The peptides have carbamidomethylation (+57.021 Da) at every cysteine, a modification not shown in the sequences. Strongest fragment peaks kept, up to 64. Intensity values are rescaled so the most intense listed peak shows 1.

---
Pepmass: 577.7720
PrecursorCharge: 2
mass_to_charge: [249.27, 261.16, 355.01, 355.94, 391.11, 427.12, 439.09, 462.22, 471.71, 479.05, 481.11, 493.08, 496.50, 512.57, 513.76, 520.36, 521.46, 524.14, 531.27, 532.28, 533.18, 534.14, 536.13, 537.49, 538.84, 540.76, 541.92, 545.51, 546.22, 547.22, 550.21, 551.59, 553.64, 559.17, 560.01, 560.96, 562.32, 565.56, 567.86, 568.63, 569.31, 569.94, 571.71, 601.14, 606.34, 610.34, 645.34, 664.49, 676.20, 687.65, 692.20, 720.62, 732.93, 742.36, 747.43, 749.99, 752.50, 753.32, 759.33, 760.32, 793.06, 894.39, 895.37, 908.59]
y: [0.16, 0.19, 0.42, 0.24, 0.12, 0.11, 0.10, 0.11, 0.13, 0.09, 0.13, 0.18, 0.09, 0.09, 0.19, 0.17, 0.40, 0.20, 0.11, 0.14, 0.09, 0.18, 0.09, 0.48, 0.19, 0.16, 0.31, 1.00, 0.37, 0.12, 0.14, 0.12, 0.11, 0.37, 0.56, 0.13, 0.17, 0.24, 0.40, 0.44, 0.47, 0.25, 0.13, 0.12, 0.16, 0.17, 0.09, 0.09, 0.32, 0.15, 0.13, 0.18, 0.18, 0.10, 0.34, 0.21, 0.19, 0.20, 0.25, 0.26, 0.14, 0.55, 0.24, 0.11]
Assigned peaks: 545.51 = y5 | 894.39 = y8 | 568.63 = prec-18^2 | 521.46 = y9^2 | 747.43 = y7 | 676.20 = y6 | 895.37 = y8 13C | 261.16 = b2 | 610.34 = b5 | 479.05 = b4
Call: LM[Oxidation]M[Oxidation]AMGEALR (confidence 95%)
Mods: oxidation on M2 and oxidation on M3 | Chemical formula: C46H83N13O15S3 | Monoisotopic mass: 1153.5294 Da | Mass error: +0.1 ppm | Cleavages seen: 5 of 9 | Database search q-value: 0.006 | Protein: Sedoheptulose-1,7-bisphosphatase, chloroplastic (KP509_06G067900, A0A8T2ULA7) | Precursor neutral mass: 1153.529 Da

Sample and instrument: Source species: Ceratopteris richardii. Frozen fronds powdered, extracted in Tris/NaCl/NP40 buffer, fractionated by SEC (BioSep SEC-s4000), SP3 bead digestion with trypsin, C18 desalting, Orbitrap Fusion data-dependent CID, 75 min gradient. Experimental condition: run type: fraction series; material: frond extract; extract: native extract, size exclusion chromatography. Cleavage enzyme: trypsin. Data acquired on Orbitrap Fusion. Low-resolution MS/MS; allow 0.5 m/z on fragment masses.